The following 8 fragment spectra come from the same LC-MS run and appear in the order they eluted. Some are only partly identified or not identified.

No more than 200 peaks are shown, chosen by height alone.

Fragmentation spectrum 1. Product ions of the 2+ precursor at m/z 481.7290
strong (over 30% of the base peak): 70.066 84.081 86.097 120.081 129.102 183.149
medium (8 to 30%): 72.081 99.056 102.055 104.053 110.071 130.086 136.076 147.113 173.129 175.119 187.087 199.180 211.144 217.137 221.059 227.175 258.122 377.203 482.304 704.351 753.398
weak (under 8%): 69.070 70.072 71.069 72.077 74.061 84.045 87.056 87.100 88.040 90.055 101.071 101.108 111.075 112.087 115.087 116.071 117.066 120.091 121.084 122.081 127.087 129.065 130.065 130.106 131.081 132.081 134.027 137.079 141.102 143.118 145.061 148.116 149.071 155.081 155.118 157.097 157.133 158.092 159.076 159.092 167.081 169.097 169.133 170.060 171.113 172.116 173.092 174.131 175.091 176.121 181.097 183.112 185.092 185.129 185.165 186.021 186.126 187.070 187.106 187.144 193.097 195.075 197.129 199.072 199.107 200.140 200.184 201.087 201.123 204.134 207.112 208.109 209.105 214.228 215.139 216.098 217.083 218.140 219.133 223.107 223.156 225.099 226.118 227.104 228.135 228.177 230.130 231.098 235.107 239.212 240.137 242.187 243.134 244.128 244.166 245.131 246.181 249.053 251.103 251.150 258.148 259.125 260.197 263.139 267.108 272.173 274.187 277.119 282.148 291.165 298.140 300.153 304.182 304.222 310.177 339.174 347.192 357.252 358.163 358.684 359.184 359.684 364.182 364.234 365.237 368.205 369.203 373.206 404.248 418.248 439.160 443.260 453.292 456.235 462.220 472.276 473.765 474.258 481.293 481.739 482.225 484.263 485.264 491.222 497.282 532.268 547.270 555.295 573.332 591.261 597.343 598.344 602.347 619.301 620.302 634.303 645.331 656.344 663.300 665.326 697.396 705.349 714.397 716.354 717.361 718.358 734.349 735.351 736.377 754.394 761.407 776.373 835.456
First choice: SC[+58.0055]EIDPIK [80%]
Labelled peaks: 147.113 y1, 260.197 y2, 357.252 y3, 472.276 y4, 714.397 y6, 249.053 b2, 129.102 y1-18, 130.086 y1-17, 242.187 y2-18, 221.059 a2, 358.163 internal EID, 70.066 Imm-P, 84.045 Imm-E-18, 84.081 Imm-K-17, 86.097 Imm-L/I, 88.040 Imm-D, 101.108 Imm-K, 102.055 Imm-E, 71.069 Imm-P iso1, 87.100 Imm-L/I iso1, 130.106 y1-18 iso1, 148.116 y1 iso1

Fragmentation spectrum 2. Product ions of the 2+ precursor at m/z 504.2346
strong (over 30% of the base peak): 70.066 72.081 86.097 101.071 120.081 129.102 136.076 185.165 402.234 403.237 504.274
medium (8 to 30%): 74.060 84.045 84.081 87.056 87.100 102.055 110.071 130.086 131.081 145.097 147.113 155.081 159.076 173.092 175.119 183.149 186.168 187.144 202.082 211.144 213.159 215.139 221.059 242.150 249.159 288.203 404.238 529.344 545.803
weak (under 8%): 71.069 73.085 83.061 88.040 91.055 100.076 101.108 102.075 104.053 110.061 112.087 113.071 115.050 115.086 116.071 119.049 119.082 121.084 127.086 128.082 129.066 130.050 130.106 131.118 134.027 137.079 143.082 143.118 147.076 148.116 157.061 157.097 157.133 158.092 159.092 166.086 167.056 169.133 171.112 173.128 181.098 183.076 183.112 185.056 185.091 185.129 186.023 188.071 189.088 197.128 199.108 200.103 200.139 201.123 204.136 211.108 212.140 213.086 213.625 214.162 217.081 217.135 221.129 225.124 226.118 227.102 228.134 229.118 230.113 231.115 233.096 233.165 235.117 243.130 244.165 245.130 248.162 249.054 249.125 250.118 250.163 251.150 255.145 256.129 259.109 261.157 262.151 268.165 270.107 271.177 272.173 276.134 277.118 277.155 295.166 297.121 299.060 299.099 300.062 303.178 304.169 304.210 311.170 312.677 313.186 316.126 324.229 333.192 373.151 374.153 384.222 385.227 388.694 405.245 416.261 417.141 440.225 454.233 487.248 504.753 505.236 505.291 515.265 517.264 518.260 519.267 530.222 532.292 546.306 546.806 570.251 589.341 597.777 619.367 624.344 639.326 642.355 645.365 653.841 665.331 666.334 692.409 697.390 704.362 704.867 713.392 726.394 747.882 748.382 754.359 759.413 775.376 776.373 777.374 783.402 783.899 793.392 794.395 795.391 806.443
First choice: SC[+58.0055]NLQAWK [80%]
Labelled peaks: 147.113 y1, 333.192 y2, 532.292 y4, 645.365 y5, 759.413 y6, 249.054 b2, 129.102 y1-18, 130.086 y1-17, 515.265 y4-17, 221.059 a2, 84.045 Imm-Q-17, 84.081 Imm-K-17, 86.097 Imm-L/I, 87.056 Imm-N, 101.071 Imm-Q, 101.108 Imm-K, 159.092 Imm-W, 87.100 Imm-L/I iso1, 102.075 Imm-Q iso1, 130.106 y1-18 iso1, 148.116 y1 iso1

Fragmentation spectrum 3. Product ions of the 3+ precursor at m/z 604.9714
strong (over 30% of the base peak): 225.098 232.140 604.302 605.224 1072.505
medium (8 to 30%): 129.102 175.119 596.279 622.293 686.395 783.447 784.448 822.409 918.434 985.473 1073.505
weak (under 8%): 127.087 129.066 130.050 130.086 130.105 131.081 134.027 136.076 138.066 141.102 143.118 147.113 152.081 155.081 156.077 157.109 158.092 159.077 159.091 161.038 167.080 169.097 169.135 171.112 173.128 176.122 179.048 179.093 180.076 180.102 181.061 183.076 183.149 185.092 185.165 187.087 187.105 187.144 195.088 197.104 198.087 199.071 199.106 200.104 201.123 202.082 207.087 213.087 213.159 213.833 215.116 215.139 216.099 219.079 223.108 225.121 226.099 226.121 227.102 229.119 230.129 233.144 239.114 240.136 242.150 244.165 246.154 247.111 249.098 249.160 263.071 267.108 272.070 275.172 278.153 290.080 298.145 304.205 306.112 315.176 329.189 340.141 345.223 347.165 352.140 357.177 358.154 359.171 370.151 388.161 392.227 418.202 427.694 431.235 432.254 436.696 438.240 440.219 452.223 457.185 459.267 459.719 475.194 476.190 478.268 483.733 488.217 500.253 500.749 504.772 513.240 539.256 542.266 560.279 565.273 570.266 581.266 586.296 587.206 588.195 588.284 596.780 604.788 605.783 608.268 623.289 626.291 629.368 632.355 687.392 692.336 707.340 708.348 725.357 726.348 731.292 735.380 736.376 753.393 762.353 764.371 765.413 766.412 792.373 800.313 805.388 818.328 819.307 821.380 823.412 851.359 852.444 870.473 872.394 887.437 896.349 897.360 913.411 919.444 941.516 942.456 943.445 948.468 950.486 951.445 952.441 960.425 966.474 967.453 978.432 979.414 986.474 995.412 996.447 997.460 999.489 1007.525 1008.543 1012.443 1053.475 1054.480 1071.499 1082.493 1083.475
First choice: SNIHSSVM[+15.9949]ASPGGLNAVR [99%]
Molecular formula: C74H125N25O26S | Calculated mass: 1811.8948 Da
Labelled peaks: 175.119 y1, 345.223 y3, 459.267 y4, 629.368 y6, 686.395 y7, 783.447 y8, 392.227 y8^2, 870.473 y9, 941.516 y10, 500.253 y15^3, 202.082 b2, 452.223 b4, 539.256 b5, 626.291 b6, 725.357 b7, 872.394 b8, 436.696 b8^2, 157.109 y1-18, 158.092 y1-17, 707.340 b7-18, 427.694 b8-18^2, 1012.443 b10-18, 176.122 y1 iso1, 687.392 y7 iso1, 708.348 b7-18 iso1, 784.448 y8 iso1
Probable co-eluting peptide: HSYSLGFADGR (2+, m/z 605.28): 225.098 b2, 232.140 y2, 347.165 y3, 388.161 b3, 418.202 y4, 475.194 b4, 565.273 y5, 622.293 y6, 735.380 y7, 822.409 y8, 978.432 b9, 985.473 y9, 1072.505 y10

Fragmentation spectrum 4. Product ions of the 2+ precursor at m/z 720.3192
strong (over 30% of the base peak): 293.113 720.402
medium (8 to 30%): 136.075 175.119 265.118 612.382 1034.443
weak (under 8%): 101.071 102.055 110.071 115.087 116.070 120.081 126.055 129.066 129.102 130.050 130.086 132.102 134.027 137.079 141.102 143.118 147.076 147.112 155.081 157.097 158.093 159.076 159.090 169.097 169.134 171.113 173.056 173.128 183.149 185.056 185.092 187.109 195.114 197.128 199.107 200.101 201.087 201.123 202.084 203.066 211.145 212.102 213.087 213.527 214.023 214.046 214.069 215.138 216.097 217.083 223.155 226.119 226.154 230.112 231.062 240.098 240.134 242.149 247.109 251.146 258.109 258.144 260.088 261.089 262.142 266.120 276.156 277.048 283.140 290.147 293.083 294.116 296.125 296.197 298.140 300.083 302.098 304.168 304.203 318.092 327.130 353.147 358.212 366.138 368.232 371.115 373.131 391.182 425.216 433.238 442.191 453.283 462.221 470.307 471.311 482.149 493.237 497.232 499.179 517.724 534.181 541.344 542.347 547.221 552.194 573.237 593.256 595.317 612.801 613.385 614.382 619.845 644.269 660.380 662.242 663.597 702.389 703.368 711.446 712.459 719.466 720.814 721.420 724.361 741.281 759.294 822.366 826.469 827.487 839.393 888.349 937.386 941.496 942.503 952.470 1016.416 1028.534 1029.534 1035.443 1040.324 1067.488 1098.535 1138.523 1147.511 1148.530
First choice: YEIPDTQMADEK [99%]
Molecular formula: C61H94N14O24S | Calculated mass: 1438.6286 Da
Labelled peaks: 147.112 y1, 276.156 y2, 391.182 y3, 462.221 y4, 593.256 y5, 822.366 y7, 937.386 y8, 1034.443 y9, 517.724 y9^2, 1147.511 y10, 293.113 b2, 129.102 y1-18, 130.086 y1-17, 258.144 y2-18, 265.118 a2, 442.191 internal PDTQ, 644.269 internal PDTQMA, 101.071 Imm-Q, 102.055 Imm-E, 136.075 Imm-Y, 137.079 Imm-Y iso1, 266.120 a2 iso1, 294.116 b2 iso1, 1035.443 y9 iso1

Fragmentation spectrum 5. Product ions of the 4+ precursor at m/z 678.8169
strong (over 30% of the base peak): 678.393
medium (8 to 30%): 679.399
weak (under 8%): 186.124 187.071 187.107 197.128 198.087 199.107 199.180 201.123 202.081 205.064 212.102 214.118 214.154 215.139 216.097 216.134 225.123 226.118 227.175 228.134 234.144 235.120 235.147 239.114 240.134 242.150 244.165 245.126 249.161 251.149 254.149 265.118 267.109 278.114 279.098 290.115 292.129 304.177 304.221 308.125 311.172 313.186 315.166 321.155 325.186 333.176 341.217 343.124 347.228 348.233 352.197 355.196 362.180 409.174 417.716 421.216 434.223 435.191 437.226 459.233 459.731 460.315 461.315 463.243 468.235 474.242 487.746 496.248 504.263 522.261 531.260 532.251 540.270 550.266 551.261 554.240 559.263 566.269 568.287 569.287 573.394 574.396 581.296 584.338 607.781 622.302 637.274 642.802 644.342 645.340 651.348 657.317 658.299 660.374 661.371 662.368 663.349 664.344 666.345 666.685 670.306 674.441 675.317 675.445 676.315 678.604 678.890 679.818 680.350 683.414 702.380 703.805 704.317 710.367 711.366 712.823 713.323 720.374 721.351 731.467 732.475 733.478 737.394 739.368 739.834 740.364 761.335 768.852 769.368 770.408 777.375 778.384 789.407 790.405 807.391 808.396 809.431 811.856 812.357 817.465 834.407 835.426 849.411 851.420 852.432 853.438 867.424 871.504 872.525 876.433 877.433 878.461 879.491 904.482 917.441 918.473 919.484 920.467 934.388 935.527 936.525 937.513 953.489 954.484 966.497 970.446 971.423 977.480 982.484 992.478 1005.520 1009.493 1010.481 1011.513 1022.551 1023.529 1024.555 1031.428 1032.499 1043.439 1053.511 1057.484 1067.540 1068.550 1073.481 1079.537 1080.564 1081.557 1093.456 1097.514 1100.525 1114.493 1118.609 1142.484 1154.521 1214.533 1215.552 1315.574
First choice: IQKVDVYDEGSYTC[+58.0055]SVQTQHEPK [90%]
Molecular formula: C116H178N30O43S | Calculated mass: 2711.2385 Da
Labelled peaks: 244.165 y2, 187.107 y3^2, 739.368 y6, 867.424 y7, 434.223 y7^2, 966.497 y8, 1214.533 y10, 607.781 y10^2, 1315.574 y11, 658.299 y11^2, 739.834 y12^2, 811.856 y14^2, 242.150 b2, 584.338 b5, 683.414 b6, 355.196 y3-18, 721.351 y6-18, 849.411 y7-18, 225.123 b2-17, 214.154 a2, 812.357 y14^2 iso1

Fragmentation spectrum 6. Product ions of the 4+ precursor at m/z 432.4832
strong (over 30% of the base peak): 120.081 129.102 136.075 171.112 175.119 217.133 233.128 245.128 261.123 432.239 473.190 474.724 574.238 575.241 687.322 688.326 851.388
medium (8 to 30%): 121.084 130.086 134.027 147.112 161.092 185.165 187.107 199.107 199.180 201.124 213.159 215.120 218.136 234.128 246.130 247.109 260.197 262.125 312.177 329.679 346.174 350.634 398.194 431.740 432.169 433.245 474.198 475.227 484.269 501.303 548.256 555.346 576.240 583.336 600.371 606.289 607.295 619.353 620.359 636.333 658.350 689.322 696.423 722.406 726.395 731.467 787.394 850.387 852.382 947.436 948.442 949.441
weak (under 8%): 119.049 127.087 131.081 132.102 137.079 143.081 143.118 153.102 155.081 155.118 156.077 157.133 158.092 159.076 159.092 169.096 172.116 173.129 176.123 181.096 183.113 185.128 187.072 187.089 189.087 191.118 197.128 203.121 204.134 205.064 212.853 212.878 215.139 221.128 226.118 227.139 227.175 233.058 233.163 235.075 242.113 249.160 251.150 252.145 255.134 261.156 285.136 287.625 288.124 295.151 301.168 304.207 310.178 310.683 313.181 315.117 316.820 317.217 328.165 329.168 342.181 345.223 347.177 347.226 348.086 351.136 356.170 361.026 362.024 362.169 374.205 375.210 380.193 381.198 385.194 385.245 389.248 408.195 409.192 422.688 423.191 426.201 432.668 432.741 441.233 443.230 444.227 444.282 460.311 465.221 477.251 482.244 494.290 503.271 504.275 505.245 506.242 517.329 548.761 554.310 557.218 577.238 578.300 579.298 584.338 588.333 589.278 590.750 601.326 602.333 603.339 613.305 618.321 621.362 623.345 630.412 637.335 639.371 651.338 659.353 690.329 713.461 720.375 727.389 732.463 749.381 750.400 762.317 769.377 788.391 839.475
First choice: TSAFHLGLIEGPDKNK [90%]
Molecular formula: C77H123N21O24 | Calculated mass: 1725.9050 Da
Labelled peaks: 147.112 y1, 261.156 y2, 131.081 y2^2, 389.248 y3, 504.275 y4, 601.326 y5, 301.168 y5^2, 658.350 y6, 329.679 y6^2, 787.394 y7, 189.087 b2, 129.102 y1-18, 130.086 y1-17, 769.377 y7-18, 385.194 y7-18^2, 583.336 y11-18^2, 242.113 b3-18, 161.092 a2, 120.081 Imm-F, 121.084 Imm-F iso1, 659.353 y6 iso1, 788.391 y7 iso1
Probable co-eluting peptide: TPFPYITC[+58.0055]HR (3+, m/z 431.54): 175.119 y1, 199.107 b2, 312.177 y2, 346.174 b3, 443.230 b4, 473.190 y3, 574.238 y4, 606.289 b5, 687.322 y5, 850.387 y6, 947.436 y7

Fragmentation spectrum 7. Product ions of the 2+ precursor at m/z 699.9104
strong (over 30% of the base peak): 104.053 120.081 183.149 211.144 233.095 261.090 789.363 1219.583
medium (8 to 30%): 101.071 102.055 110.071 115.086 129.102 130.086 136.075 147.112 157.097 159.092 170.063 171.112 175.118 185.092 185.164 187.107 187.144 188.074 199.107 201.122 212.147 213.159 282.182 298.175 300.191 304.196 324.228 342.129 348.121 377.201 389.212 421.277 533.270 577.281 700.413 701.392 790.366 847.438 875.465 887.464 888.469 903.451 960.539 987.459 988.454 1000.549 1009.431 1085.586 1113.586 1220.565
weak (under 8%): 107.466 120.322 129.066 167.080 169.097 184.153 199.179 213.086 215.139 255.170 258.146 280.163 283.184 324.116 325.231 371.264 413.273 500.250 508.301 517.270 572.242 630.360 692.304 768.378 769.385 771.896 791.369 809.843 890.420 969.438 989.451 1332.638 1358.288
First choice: VSLVLWALQAGNK [90%]
Molecular formula: C65H107N17O17 | Calculated mass: 1397.8031 Da
Labelled peaks: 147.112 y1, 389.212 y4, 517.270 y5, 630.360 y6, 887.464 y8, 1000.549 y9, 187.107 b2, 300.191 b3, 129.102 y1-18, 130.086 y1-17, 500.250 y5-17, 169.097 b2-18, 282.182 b3-18, 101.071 Imm-Q, 159.092 Imm-W, 283.184 b3-18 iso1, 888.469 y8 iso1

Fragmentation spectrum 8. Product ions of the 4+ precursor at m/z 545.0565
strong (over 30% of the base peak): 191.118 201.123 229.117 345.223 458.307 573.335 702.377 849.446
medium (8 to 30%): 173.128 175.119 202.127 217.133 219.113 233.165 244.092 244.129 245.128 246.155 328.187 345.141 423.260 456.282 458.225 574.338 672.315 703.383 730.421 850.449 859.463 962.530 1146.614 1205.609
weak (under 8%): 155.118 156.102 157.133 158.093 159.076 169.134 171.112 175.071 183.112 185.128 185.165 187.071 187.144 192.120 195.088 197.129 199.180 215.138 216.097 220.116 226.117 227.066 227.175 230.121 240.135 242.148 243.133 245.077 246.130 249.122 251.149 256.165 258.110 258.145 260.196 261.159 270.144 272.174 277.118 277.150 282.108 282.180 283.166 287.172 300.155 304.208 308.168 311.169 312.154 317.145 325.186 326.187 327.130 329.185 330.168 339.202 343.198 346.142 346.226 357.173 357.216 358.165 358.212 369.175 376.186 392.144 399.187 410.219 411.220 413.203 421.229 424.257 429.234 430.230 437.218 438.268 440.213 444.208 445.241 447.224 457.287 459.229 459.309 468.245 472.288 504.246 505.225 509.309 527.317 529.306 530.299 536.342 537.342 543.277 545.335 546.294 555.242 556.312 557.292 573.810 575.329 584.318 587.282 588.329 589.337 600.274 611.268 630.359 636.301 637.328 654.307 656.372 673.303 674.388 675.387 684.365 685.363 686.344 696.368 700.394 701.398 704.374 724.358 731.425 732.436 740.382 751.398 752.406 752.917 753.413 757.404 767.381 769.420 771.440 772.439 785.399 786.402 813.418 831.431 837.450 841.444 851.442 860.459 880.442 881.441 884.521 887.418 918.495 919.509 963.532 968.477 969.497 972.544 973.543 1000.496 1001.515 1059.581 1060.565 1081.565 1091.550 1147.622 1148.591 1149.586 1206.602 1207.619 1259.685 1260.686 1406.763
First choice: FALDKVPFLSSLEGHIYLK [99%]
Molecular formula: C105H161N23O27 | Calculated mass: 2176.1932 Da
Labelled peaks: 260.196 y2, 423.260 y3, 536.342 y4, 730.421 y6, 859.463 y7, 430.230 y7^2, 972.544 y8, 1059.581 y9, 530.299 y9^2, 1146.614 y10, 573.810 y10^2, 1259.685 y11, 630.359 y11^2, 1406.763 y12, 752.406 y13^2, 219.113 b2, 447.224 b4, 674.388 b6, 771.440 b7, 918.495 b8, 841.444 y7-18, 421.229 y7-18^2, 656.372 b6-18, 329.185 b6-17^2, 191.118 a2, 192.120 a2 iso1, 220.116 b2 iso1, 537.342 y4 iso1, 675.387 b6 iso1, 731.425 y6 iso1, 772.439 b7 iso1, 860.459 y7 iso1, 973.543 y8 iso1, 1147.622 y10 iso1, 1260.686 y11 iso1

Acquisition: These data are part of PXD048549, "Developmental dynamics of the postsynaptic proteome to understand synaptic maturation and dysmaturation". The study covers Callithrix jacchus and Mus musculus. Experimental condition: health: normal; time: adult; extract: postsynaptic density fraction. Protease for the digest: trypsin. Tandem mass spectra were obtained on Q Exactive HF-X by means of HCD fragmentation.